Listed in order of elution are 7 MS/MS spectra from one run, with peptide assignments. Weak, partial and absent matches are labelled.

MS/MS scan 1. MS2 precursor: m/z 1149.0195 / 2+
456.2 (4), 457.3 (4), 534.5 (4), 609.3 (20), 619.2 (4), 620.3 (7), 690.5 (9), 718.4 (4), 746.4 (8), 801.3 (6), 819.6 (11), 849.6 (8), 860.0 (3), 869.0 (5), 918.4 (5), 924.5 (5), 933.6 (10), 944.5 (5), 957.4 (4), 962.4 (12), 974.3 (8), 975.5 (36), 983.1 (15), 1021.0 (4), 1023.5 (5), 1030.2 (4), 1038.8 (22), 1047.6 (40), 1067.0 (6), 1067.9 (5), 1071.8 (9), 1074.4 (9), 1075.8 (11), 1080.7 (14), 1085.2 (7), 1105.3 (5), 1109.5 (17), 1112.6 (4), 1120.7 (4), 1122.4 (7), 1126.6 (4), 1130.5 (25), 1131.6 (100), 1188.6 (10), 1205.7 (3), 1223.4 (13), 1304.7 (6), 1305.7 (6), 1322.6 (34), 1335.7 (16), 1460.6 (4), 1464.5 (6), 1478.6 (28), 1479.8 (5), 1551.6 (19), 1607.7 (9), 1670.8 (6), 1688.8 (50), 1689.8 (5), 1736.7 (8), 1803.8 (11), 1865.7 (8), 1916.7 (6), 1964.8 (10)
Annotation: y6 = 690.5 | y7 +E = 819.6 | y8 +V = 918.4 | y9 +G = 975.5 | y10 +V = 1074.4 | y11 +N = 1188.6 | y12 +F = 1335.7 | y14 +SE = 1551.6 | y15 +H = 1688.8 | y16 +D = 1803.8 | y18 2+ +EI = 1023.5 | y19 2+ +N = 1080.7 | b5 = 609.3 | b6 +H = 746.4 | b8 +SE = 962.4 | b9 +F = 1109.5 | b10 +N = 1223.4 | b11 +V = 1322.6 | b13 +GV = 1478.6 | b14 +E = 1607.7 | b15 +E = 1736.7 | b15 2+ = 869.0 | b16 +E = 1865.7 | b16 2+ = 933.6 | b17 +V = 1964.8 | b17 2+ = 983.1 | b18 2+ +E = 1047.6 | y7-H2O = 801.3 | y9-H2O = 957.4 | y15-H2O = 1670.8 | y19-H2O 2+ = 1071.8 | b8-H2O = 944.5 | b10-H2O = 1205.7 | b11-H2O = 1304.7 | b11-NH3 = 1305.7 | b13-H2O = 1460.6 | a6 = 718.4 | b13 isotope = 1479.8 | y15 isotope = 1689.8
Potential peptides:
#1 HNEIDHSEFNVGVEEEVEGK [confident, 99%]
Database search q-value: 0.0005; From protein: rRNA-processing protein EBP2 (EBP2, P36049); Species: Saccharomyces cerevisiae; Neutral mass: 2296.024 Da

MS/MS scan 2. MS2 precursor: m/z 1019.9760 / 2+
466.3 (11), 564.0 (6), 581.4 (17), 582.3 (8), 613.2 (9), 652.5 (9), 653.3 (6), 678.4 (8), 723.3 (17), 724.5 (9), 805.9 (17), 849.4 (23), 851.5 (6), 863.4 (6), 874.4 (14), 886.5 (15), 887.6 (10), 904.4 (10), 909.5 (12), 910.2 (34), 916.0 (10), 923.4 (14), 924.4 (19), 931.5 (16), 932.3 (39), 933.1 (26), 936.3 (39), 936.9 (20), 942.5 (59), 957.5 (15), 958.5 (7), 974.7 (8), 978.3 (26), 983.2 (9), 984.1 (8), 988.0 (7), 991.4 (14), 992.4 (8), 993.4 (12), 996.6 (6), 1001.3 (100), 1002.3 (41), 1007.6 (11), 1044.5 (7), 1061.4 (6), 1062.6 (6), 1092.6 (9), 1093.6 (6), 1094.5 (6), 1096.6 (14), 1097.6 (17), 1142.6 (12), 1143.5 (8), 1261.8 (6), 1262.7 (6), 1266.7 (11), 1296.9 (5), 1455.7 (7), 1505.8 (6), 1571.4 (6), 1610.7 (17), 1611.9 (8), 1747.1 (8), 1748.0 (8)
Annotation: none
Potential peptides: no reliable match
Neutral mass: 2037.937 Da

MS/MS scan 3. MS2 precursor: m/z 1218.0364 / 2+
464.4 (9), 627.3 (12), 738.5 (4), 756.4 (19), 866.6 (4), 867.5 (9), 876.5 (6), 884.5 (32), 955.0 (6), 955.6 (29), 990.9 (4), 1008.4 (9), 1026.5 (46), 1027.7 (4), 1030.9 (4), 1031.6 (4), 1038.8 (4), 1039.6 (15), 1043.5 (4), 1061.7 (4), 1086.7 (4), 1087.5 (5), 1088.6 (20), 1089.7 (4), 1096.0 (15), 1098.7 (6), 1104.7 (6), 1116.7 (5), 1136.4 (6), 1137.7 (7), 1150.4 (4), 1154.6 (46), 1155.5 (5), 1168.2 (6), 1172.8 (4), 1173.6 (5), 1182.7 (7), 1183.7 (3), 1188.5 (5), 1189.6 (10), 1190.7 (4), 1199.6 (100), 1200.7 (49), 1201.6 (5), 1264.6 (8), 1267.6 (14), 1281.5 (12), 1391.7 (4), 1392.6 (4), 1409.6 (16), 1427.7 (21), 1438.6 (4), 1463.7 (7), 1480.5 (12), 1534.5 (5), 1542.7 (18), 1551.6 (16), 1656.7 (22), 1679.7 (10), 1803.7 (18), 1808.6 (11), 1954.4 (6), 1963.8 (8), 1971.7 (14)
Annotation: y4 = 464.4 | y5 +Y = 627.3 | y6 +E = 756.4 | y7 +Q = 884.5 | y8 +A = 955.6 | y9 +A = 1026.5 | y10 +Q = 1154.6 | y11 +I = 1267.6 | y12 +C(cam) = 1427.7 | y13 +D = 1542.7 | y14 +N = 1656.7 | y15 +F = 1803.7 | y16 +C(cam) = 1963.8 | y17 2+ +N = 1039.6 | y18 2+ +I = 1096.0 | b8 = 1008.4 | b10 +C(cam)I = 1281.5 | b11 +Q = 1409.6 | b12 +A = 1480.5 | b13 +A = 1551.6 | b14 +Q = 1679.7 | b15 +E = 1808.6 | b16 +Y = 1971.7 | y6-H2O = 738.5 | y7-NH3 = 867.5 | y10-H2O = 1136.4 | b7-NH3 = 876.5 | b9-H2O = 1150.4 | b10-NH3 = 1264.6 | b11-H2O = 1391.7 | b11-NH3 = 1392.6 | b12-NH3 = 1463.7 | y10 isotope = 1155.5
Potential peptides:
#1 IMINC(cam)FNDC(cam)IQAAQEYSTEK [confident, 99%]
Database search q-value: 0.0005; From protein: NADP-specific glutamate dehydrogenase 2 (GDH3, P39708); Species: Saccharomyces cerevisiae; Neutral mass: 2434.058 Da

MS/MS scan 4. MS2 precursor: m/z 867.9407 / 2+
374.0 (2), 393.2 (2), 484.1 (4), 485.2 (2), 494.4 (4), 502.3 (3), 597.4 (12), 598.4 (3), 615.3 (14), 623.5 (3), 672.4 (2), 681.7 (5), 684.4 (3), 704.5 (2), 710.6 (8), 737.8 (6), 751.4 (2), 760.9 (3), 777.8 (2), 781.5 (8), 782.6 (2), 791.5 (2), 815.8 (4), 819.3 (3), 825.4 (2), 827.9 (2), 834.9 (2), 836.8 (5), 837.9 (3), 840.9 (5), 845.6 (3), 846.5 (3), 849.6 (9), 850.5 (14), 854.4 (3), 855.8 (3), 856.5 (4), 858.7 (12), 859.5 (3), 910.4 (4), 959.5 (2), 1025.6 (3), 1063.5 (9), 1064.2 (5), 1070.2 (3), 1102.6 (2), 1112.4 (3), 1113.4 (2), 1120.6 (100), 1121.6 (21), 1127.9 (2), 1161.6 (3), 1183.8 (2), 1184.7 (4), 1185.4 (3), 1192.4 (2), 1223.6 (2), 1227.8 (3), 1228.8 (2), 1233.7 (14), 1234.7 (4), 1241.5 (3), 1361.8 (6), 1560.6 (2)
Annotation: y3 +FAR = 393.2 | y4 +T = 494.4 | y5 +E = 623.5 | y7 +AS = 781.5 | y10 +PLE = 1120.6 | y11 +L = 1233.7 | y12 +Q = 1361.8 | b4 = 502.3 | b5 +L = 615.3 | b7 +PL = 825.4 | b9 +EA = 1025.6 | y10-H2O = 1102.6 | b5-H2O = 597.4 | b11-H2O = 1223.6 | a6 = 684.4 | precursor-H2O 2+ = 858.7 | y7 isotope = 782.6 | y10 isotope = 1121.6 | y11 isotope = 1234.7
Potential peptides:
#1 EMIQLPLEASETFAR [confident, 99%]
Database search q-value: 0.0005; From protein: ATPase family gene 2 protein (AFG2, P32794); Species: Saccharomyces cerevisiae; Neutral mass: 1733.867 Da

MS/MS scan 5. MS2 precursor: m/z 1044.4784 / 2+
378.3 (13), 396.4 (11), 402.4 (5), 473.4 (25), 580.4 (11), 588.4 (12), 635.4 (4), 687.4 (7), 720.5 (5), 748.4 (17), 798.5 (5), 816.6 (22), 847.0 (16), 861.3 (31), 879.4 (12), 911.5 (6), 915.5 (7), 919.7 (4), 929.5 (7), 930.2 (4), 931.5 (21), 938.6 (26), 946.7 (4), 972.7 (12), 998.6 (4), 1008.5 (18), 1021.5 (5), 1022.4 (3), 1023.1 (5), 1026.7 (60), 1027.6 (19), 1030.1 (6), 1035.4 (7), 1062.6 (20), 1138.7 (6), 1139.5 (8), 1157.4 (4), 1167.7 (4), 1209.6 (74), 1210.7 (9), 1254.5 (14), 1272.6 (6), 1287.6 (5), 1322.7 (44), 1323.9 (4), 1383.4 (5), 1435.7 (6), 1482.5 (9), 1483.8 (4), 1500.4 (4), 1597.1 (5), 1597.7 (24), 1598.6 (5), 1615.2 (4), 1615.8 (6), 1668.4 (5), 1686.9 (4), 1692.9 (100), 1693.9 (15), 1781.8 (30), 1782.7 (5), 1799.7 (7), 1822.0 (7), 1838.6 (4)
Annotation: y4 = 402.4 | y5 +A = 473.4 | y6 +D = 588.4 | y7 +V = 687.4 | y8 +E = 816.6 | y9 +D = 931.5 | y10 +M = 1062.6 | y11 +F = 1209.6 | y12 +I = 1322.7 | y13 +I = 1435.7 | y15 +PC(cam) = 1692.9 | y15 2+ = 847.0 | y16 +E = 1822.0 | y16 2+ = 911.5 | b3 +EHE = 396.4 | b7 = 879.4 | b8 +F = 1026.7 | b10 +MD = 1272.6 | b13 +EVD = 1615.8 | b14 +A = 1686.9 | b3-H2O = 378.3 | b5-H2O = 635.4 | b6-H2O = 748.4 | b7-H2O = 861.3 | b8-H2O = 1008.5 | b9-H2O = 1139.5 | b10-H2O = 1254.5 | b13-H2O = 1597.7 | a8 = 998.6 | b8 isotope = 1027.6 | y11 isotope = 1210.7 | y12 isotope = 1323.9 | b13-H2O isotope = 1598.6 | y15 isotope = 1693.9
Potential peptides:
#1 EHEPC(cam)IIFMDEVDAIGGR [confident, 99%]
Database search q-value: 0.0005; From protein: 26S proteasome subunit RPT4 (RPT4, P53549); Species: Saccharomyces cerevisiae; Neutral mass: 2086.942 Da

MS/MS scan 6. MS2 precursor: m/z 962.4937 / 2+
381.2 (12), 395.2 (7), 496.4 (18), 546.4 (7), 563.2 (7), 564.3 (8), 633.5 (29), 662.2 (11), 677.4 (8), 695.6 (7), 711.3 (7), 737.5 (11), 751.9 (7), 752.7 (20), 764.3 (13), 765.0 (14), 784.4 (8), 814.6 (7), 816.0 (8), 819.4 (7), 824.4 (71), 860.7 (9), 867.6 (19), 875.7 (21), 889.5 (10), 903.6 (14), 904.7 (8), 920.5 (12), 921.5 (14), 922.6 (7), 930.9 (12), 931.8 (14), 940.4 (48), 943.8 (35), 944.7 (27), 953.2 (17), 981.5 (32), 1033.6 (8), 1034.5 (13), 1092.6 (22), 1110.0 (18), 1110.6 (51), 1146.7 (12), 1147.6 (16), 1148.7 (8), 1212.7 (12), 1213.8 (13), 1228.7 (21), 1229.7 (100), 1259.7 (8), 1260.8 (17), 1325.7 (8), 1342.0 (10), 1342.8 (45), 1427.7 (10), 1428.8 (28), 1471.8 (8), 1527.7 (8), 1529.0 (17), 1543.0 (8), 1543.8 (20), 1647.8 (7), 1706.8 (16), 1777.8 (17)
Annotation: y9 = 903.6 | y12 +VNI = 1229.7 | y13 +L = 1342.8 | y15 2+ +HS = 784.4 | b10 = 1092.6 | b16 = 1706.8 | b17 +A = 1777.8 | y12-NH3 = 1212.7 | y13-NH3 = 1325.7 | b5-H2O = 564.3 | b6-H2O = 677.4 | y9 isotope = 904.7
Potential peptides:
#1 EDLHSLVNIANENVASAK [probable, 90%]
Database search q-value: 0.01; From protein: Large ribosomal subunit protein mL57 (MRPL15, P36523); Species: Saccharomyces cerevisiae; Neutral mass: 1922.973 Da

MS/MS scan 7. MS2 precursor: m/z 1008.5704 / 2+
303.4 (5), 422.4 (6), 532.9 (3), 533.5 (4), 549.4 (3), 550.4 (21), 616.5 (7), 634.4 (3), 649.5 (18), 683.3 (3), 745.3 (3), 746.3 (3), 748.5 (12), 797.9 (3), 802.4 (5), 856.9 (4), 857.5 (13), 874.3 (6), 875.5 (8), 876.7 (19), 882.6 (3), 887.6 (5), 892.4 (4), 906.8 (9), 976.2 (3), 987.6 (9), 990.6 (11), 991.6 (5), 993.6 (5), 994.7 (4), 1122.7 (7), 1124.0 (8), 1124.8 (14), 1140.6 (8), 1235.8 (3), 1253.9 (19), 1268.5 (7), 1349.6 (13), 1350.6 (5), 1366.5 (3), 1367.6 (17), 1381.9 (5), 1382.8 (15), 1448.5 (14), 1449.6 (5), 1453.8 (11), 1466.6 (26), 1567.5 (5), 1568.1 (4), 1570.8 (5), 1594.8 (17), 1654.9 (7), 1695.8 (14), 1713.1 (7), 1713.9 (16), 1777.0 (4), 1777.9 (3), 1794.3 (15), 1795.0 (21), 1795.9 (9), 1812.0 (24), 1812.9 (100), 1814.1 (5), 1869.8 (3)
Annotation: y4 = 549.4 | y7 +LDV = 876.7 | b11 = 1140.6 | b12 +L = 1253.9 | y6-H2O = 745.3 | b4-H2O = 422.4 | b5-H2O = 550.4 | b11-H2O = 1122.7 | b12-H2O = 1235.8 | a16 = 1713.1
Potential peptides:
#1 KPITKTVFGAPLDVLC(cam)EK [possible, 40%]
Neutral mass: 2015.126 Da

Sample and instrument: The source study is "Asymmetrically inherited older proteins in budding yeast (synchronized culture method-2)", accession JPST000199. The specimen is from Saccharomyces cerevisiae. Experimental condition: run type: fraction series; material: daughter cells; time: one synchronized cell cycle from virgin G1 cells; fraction: 3. The digest was prepared with trypsin. The instrument was LTQ Orbitrap. Fragment m/z values are accurate only to about 0.5.